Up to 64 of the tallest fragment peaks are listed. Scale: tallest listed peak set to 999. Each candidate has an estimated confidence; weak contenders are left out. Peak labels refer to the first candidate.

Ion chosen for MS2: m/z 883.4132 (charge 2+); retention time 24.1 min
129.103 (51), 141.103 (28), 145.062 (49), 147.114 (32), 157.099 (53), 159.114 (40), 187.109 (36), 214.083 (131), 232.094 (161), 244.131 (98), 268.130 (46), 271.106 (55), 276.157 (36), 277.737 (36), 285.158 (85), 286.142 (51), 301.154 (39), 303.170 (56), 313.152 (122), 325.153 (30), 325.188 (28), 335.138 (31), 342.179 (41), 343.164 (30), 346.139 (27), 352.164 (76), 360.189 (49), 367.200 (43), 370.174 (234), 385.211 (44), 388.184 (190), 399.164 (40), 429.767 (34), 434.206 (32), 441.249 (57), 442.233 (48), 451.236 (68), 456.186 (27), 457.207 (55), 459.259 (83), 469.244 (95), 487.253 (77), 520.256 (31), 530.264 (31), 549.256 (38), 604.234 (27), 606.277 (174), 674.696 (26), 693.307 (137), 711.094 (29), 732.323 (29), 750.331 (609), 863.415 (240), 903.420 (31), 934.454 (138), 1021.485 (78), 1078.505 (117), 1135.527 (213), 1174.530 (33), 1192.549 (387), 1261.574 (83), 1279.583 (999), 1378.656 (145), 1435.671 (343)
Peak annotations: 147.114 = y1, 276.157 = y2, 549.256 = y5, 606.277 = y6, 693.307 = y7, 750.331 = y8, 863.415 = y9, 934.454 = y10, 1021.485 = y11, 1078.505 = y12, 1135.527 = y13, 1192.549 = y14, 1279.583 = y15, 1378.656 = y16, 1435.671 = y17, 145.062 = b2, 232.094 = b3, 388.184 = b5, 487.253 = b6, 903.420 = b12, 129.103 = y1-H2O, 732.323 = y8-H2O, 1174.530 = y14-H2O, 1261.574 = y15-H2O, 214.083 = b3-H2O, 313.152 = b4-H2O, 370.174 = b5-H2O, 469.244 = b6-H2O, 360.189 = a5, 459.259 = a6, 157.099 = internal VG, 159.114 = internal SV-CO, 187.109 = internal SV, 244.131 = internal GSV, 301.154 = internal GSVG
Best hit: SGSVGVSGGGSAIGSGGSEEK, 99%
Mods: none | Elemental formula: C69H116N22O32 | Precursor mass error: -0.4 ppm | Intensity explained: 82% | Cleavages seen: 17 of 20 | Protein's organism: Trichoplusia ni

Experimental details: The sample material stems from Trichoplusia ni. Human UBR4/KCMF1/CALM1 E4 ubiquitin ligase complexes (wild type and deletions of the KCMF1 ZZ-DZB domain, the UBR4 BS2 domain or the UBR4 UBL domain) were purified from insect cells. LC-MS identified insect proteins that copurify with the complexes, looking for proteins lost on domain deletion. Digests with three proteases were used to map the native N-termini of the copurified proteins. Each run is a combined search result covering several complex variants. The sample: strain: High Five cells; material: purified recombinant human UBR4/KCMF1/CALM1 complex with copurified insect proteins; extract: HisTrap affinity and size-exclusion purification. The enzyme used for digestion was trypsin. The peptide ions were fragmented by HCD; the mass spectrometer was Orbitrap Exploris 480.